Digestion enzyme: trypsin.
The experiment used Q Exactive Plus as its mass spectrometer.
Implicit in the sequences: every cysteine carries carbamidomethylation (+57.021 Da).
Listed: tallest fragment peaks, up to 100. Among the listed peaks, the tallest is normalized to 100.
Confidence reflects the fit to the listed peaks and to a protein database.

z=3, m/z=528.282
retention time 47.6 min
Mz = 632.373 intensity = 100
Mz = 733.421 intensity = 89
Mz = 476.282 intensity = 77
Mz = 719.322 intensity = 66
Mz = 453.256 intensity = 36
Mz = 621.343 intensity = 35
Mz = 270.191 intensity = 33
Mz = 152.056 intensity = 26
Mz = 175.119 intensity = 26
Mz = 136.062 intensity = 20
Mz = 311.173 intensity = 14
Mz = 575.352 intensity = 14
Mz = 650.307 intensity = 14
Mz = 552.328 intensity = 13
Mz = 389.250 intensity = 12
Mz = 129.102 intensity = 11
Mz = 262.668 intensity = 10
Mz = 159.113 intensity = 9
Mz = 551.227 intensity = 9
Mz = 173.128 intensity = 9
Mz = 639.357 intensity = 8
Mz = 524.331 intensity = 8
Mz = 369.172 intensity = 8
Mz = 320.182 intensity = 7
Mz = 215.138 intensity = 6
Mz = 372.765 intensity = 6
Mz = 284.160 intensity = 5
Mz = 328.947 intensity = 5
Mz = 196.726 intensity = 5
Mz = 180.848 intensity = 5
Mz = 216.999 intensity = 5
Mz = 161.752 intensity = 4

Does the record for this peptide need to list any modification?
Modified: yes (phosphorylation on S3).

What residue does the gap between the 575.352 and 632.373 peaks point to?
Subtraction gives 57.021, which matches the residue mass of glycine (G) (57.021).

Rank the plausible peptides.
1) RLS[+79.9663]NVSLTGVSTIR (prob. 99%)

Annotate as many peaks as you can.
175.119 y1, 215.138 LT internal, 270.191 b2, 320.182 b6-H3PO4 2+, 369.172 b6 2+, 389.250 y3, 453.256 b4-H3PO4, 476.282 y4, 551.227 b4, 552.328 b5-H3PO4, 575.352 y5, 632.373 y6, 639.357 b6-H3PO4, 650.307 b5, 719.322 b6-H2O, 733.421 y7